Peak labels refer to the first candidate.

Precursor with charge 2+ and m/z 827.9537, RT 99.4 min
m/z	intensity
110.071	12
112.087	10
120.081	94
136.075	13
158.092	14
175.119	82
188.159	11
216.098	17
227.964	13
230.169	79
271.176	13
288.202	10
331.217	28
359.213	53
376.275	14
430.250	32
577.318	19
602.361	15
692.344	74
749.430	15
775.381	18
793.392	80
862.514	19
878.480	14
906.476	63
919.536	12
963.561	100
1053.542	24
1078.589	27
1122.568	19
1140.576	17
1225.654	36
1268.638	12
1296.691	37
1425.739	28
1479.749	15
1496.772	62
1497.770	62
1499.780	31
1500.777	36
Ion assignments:
963.561	y8
120.081	imm F
175.119	y1
793.392	b5
230.169	cleaved tag
692.344	b4
906.476	b6
359.213	b1
1296.691	y11
1225.654	y10
430.250	b2
331.217	a1
1078.589	y9
1053.542	b7
577.318	b3
1122.568	b8-H2O
862.514	y7
775.381	b5-H2O
1140.576	b8
216.098	int SQ
602.361	y5
749.430	y6
158.092	y1-NH3
878.480	a6
271.176	y2-NH3
1268.638	b9
112.087	imm R-NH3
288.202	y2
Candidates: {"[TMT6plex]-EAFDTIFSQVLR": "99%"}
Formula: C73[13C]4H120N17[15N]O22; Share of listed intensity explained: 77%; Cleavages seen: 11 of 11; Taxon: Drosophila melanogaster; Measured neutral mass: 1653.893 Da; Order taken from the database: none

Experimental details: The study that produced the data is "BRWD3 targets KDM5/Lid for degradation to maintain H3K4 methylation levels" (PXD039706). Species sampled: Drosophila melanogaster. Recorded for this sample: material: embryos; time: 18-24 h after egg laying; extract: anti-HA immunoprecipitation; mixed conditions: BRWD3-HA IP and Oregon-R control IP, 3 replicates each. Proteins were proteolysed with trypsin. Spectra were acquired by HCD fragmentation; the instrument was Orbitrap Fusion.